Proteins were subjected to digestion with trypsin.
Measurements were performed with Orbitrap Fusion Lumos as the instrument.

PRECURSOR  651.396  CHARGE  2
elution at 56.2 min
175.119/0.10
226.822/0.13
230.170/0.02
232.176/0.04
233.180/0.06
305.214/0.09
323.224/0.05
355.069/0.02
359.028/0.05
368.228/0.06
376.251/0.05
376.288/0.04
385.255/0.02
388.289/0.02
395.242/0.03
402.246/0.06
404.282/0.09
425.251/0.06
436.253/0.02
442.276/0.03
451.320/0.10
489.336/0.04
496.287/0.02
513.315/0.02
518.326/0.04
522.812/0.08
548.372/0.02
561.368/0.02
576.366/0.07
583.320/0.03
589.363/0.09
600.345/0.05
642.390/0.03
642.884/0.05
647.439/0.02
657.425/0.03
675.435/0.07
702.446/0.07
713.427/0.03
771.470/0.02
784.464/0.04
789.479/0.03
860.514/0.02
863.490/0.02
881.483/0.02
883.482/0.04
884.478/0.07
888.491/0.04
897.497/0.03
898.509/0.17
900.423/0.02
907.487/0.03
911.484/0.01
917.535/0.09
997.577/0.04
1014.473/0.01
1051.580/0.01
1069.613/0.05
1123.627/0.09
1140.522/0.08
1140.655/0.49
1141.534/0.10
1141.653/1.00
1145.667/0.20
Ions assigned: 175.119 = y1 +R | 385.255 = y3 +PI | 442.276 = y4 +G | 513.315 = y5 +A | 600.345 = y6 +S | 713.427 = y7 +I | 784.464 = y8 +A | 898.509 = y9 +N | 404.282 = b1 +[TMTpro]-V | 518.326 = b2 +N | 589.363 = b3 +A | 702.446 = b4 +I | 789.479 = b5 +S | 860.514 = b6 +A | 917.535 = b7 +G | 368.228 = y3-NH3 | 425.251 = y4-NH3 | 496.287 = y5-NH3 | 583.320 = y6-NH3 | 881.483 = y9-NH3 | 771.470 = b5-H2O | 376.288 = a1 | 561.368 = a3 | 642.390 = precursor-H2O++ | 642.884 = precursor-NH3++ | 305.214 = cleaved tag
Possible identities:
* [TMTpro]-VNAISAGPIR, probability 99%
PTMs: a TMTpro tag on the N-terminus
Elemental formula: C51[13C]7H101N15[15N]2O16
Calculated mass: 1300.7788 Da
Matched intensity: 29%
Cleavages seen: 8 of 9
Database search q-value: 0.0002
Measured neutral mass: 1300.777 Da